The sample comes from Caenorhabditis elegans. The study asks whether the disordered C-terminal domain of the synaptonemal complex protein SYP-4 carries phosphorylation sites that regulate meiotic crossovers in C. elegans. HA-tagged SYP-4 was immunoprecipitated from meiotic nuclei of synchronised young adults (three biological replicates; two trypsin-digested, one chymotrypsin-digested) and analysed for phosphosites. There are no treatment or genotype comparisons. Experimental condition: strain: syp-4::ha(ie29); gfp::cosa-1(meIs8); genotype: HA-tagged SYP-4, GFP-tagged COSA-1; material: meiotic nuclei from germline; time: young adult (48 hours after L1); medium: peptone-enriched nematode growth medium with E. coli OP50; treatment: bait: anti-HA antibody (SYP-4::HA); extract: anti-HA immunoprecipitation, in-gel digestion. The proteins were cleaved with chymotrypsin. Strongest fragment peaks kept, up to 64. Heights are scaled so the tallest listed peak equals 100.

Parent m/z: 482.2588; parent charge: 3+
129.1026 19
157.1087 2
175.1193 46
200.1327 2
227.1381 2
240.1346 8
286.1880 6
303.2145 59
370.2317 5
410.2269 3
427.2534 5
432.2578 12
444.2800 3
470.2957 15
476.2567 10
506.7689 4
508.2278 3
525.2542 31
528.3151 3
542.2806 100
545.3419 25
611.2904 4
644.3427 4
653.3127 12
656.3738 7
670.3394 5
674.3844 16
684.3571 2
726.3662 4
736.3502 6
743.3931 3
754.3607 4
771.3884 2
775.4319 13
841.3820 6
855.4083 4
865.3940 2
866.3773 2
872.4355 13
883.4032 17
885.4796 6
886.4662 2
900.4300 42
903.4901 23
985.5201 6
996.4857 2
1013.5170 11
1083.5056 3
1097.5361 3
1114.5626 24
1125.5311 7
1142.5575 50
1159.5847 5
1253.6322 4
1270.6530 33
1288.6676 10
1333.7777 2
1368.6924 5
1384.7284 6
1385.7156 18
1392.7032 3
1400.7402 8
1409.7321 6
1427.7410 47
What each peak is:
157.1087	y1-18
175.1193	y1
286.1880	y2-17
303.2145	y2
370.2317	b3
410.2269	b4-17
427.2534	b4
432.2578	y3
476.2567	precursor-18(3+)
525.2542	b5-17
528.3151	y4-17
542.2806	b5
545.3419	y4
653.3127	b6-17
656.3738	y5-18
670.3394	b6
674.3844	y5
743.3931	a7
754.3607	b7-17
771.3884	b7
775.4319	y6
872.4355	a8
883.4032	b8-17
885.4796	y7-18
886.4662	y7-17
900.4300	b8
903.4901	y7
985.5201	a9
996.4857	b9-17
1013.5170	b9
1114.5626	a10
1125.5311	b10-17
1142.5575	b10
1253.6322	b11-17
1270.6530	b11
1288.6676	y11
Call: RGRGDQTEIEKR (99%)
Modified residues: none
Molecular formula: C57H101N23O21
Explained intensity: 76%
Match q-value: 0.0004
Peptide ends: one end was not made by the enzyme